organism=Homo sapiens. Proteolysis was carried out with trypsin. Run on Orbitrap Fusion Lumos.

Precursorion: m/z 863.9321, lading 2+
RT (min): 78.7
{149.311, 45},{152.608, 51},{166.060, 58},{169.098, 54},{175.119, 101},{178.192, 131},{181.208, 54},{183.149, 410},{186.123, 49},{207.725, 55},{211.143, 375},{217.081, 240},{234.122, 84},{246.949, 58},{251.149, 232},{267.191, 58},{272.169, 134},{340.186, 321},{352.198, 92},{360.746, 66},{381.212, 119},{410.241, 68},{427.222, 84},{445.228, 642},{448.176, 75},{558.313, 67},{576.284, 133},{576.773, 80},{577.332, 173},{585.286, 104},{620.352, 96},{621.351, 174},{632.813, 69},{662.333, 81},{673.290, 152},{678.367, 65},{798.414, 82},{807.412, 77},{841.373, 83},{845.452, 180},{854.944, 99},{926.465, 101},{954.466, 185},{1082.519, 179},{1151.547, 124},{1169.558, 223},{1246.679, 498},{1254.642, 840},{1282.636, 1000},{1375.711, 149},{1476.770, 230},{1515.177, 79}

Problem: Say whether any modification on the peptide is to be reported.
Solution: Yes. Modification(s): carbamidomethylation on C2.

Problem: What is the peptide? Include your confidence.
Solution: MC(cam)RPQPALQSLPLES
P(correct): 99%

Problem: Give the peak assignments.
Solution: 445.23 = y(4), 558.31 = y(5), 798.41 = y(14)(2+), 448.18 = b(3), 673.29 = b(5), 841.37 = b(7), 954.47 = b(8), 1082.52 = b(9), 1169.56 = b(10), 585.29 = b(10)(2+), 1282.64 = b(11), 217.08 = y(2)-18, 427.22 = y(4)-18, 1151.55 = b(10)-18, 576.77 = b(10)-17(2+), 632.81 = b(11)-18(2+), 926.47 = a(8), 1254.64 = a(11), 169.10 = PA internal, 183.15 = LP-28 internal, 211.14 = LP internal, 340.19 = PLE internal, 410.24 = QPAL internal

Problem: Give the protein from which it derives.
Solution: Semaphorin-3B (SEMA3B, Q13214), residues 709 to 723.

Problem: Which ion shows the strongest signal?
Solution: m/z 1282.636 represents b(11), namely the first 11 residues (MCRPQPALQSL), charge 1+.

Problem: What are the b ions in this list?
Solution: b3, b5, b7, b8, b9, b10 and b11.

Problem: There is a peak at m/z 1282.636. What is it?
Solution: m/z 1282.636 is identified as b(11), representing the first 11 residues (MCRPQPALQSL), charge 1+.